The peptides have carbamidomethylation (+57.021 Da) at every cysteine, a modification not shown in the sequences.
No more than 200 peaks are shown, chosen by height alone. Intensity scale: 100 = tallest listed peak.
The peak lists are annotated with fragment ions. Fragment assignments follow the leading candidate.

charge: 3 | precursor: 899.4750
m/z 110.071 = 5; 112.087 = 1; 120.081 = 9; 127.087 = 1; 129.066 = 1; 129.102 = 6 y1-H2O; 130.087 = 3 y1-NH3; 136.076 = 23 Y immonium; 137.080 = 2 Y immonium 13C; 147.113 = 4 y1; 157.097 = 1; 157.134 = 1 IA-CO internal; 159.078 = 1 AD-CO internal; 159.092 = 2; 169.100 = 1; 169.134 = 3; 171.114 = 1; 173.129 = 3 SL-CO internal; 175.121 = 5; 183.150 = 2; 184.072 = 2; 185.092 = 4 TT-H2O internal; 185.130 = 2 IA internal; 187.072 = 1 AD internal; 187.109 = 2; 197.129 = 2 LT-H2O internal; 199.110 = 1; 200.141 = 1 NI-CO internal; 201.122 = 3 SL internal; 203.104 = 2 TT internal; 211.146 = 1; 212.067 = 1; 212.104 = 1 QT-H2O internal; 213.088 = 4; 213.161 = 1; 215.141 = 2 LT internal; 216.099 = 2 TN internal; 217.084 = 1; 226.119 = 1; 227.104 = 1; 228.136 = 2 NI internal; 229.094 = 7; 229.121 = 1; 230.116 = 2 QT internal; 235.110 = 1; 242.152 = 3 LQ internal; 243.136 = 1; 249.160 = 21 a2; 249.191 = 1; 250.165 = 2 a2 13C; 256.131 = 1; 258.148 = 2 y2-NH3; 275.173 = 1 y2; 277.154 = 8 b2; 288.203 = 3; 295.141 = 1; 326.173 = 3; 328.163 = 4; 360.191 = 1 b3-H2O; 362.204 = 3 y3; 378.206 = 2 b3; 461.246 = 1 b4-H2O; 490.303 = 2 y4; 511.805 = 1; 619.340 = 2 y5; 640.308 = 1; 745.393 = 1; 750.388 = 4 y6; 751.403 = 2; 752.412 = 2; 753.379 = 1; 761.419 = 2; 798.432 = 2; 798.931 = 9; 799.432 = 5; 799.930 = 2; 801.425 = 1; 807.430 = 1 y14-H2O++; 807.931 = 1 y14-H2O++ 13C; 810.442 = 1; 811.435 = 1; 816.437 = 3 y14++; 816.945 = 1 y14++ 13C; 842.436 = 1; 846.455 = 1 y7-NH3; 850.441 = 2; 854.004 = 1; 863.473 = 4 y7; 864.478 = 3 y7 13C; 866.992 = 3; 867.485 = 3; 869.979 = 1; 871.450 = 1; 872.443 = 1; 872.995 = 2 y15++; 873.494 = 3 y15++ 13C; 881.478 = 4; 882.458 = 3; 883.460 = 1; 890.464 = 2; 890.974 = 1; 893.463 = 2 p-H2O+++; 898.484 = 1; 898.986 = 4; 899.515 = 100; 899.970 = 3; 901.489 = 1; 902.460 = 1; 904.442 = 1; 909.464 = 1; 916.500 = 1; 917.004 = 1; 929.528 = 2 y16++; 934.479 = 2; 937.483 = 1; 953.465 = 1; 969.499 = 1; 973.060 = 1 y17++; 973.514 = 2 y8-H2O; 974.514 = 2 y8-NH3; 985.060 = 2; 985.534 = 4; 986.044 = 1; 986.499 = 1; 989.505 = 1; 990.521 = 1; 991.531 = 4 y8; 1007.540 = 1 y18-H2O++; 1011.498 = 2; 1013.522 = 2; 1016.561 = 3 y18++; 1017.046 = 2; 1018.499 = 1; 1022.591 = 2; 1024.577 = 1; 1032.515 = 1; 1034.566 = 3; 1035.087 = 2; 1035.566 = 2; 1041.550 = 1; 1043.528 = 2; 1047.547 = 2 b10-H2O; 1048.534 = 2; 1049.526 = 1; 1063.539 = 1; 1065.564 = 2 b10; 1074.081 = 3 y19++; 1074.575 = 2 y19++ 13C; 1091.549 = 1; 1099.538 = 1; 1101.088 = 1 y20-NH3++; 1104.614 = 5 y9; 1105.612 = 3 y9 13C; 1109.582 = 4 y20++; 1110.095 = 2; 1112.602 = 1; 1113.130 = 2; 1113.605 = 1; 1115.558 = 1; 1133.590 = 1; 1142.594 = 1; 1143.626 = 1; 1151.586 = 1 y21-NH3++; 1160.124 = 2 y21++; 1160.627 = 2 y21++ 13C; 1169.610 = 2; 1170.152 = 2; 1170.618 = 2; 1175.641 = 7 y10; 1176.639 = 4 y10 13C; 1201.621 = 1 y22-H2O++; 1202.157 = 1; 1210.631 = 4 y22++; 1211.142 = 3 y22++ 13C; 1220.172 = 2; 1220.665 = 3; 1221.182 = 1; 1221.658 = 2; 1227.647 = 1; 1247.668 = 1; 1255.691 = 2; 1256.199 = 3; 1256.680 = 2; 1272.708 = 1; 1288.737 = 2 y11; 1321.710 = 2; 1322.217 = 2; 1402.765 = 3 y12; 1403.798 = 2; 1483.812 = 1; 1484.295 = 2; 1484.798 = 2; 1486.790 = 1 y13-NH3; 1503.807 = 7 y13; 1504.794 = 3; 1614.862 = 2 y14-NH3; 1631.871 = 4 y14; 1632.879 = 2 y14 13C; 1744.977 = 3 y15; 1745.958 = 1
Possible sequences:
1. YLTTADSSLLQTNIALQLMEKSQK [near certain]
Mods: none; Calculated mass: 2695.4102 Da; Precursor error: -2.6 ppm; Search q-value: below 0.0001; Taxon: Homo sapiens; Neutral mass: 2695.403 Da

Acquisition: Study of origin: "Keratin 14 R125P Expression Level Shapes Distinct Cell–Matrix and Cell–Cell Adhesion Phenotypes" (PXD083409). Source species: Homo sapiens. Digestion: trypsin. Instrument for these spectra: Q Exactive HF.